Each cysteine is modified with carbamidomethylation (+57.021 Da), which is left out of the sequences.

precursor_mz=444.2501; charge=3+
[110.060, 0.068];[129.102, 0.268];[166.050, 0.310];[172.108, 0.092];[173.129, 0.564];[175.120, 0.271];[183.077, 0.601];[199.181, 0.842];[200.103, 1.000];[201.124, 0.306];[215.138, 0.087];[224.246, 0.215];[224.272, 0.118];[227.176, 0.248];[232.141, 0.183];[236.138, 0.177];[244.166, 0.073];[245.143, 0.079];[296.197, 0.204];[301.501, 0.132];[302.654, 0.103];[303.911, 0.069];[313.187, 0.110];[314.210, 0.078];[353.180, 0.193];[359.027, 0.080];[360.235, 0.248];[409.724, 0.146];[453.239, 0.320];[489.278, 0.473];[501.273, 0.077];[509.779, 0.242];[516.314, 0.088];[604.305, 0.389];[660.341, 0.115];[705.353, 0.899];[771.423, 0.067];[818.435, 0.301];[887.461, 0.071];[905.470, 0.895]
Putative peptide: AQLLSLTDEKGR (very strong, 99%)
Molecular formula: C56H99N17O20 | Theoretical neutral mass: 1329.7252 Da | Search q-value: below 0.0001 | Measured neutral mass: 1329.728 Da
Peak labels:
ion	m/z
y1	175.120
y2	232.141
y3	360.235
y4	489.278
y4^2+	245.143
y5	604.305
y5^2+	302.654
y6	705.353
y6^2+	353.180
y7	818.435
y7^2+	409.724
y8	905.470
y8^2+	453.239
y9^2+	509.779
b2	200.103
b3	313.187
y4-H2O^2+	236.138
y8-H2O	887.461
y9-NH3^2+	501.273
b2-NH3	183.077
a2	172.108
int LS-CO	173.129
int LL-CO	199.181
int LS	201.124
int LT	215.138
int LL	227.176
int LLS-H2O	296.197
int LLS	314.210

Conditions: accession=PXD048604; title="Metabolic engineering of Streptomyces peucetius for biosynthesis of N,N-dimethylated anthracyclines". Material from Streptomyces peucetius subsp. caesius was analysed. Enzyme: trypsin. Measured on Q Exactive HF (HCD).